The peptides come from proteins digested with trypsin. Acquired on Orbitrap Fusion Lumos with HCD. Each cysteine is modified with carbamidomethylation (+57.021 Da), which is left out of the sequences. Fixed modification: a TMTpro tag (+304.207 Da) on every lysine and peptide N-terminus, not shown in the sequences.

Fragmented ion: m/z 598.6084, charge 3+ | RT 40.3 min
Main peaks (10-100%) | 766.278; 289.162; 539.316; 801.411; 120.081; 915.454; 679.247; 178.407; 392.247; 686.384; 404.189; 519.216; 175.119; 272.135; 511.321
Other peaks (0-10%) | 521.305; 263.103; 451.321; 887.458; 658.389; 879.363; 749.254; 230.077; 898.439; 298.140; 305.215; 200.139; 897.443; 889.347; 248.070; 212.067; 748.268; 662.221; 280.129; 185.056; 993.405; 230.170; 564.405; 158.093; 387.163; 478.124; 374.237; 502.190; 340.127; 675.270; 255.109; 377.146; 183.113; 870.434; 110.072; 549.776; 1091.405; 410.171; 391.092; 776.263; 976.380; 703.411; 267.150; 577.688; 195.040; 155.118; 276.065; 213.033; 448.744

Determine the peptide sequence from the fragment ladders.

A neutral mass of 1792.803 Da follows from the precursor at m/z 598.6084 with charge 3+.

From a start of water plus a proton (19.018), the y ions read from the C-terminal end:
y1 175.119: +156.101 = R
y2 289.162: +114.043 = N
y3 404.189: +115.027 = D
y4 519.216: +115.027 = D
y5 679.247: +160.031 = C(+57.02)
y6 766.278: +87.031 = S
y7 879.363: +113.085 = L/I
y8 993.405: +114.042 = N
The last y ion falls 800.41 short of MH+, which corresponds to a gap, not read here

Take a proton (1.007) as the start and read the b series from the N-terminus:
b1 392.247: +391.240 = S with the terminal +304.21
b2 539.316: +147.069 = F
b3 686.384: +147.068 = F
b4 801.411: +115.027 = D
b5 915.454: +114.043 = N

Peptide: SFFDNISCDDNR | calculated mass: 1792.801 Da. Telling L from I takes more than these masses.

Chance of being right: 99%
Annotated peaks:
y1: 175.119
y2: 289.162
y3: 404.189
y4: 519.216
y5: 679.247
y5(2+): 340.127
y6: 766.278
y7: 879.363
y8: 993.405
b1: 392.247
b2: 539.316
b3: 686.384
b4: 801.411
b5: 915.454
y1-17: 158.093
y2-17: 272.135
y3-17: 387.163
y4-17: 502.190
y5-17: 662.221
y6-18: 748.268
y6-17: 749.254
y8-17: 976.380
y9-17: 1091.405
b2-18: 521.305
b5-18: 897.443
a2: 511.321
a3: 658.389
a5: 887.458
internal-DN: 230.077
internal-SC: 248.070
internal-FD: 263.103
internal-CD: 276.065
internal-FDN: 377.146
internal-CDD: 391.092
internal-FFD: 410.171
internal-SCDD: 478.124
imm F: 120.081
whole tag: 305.215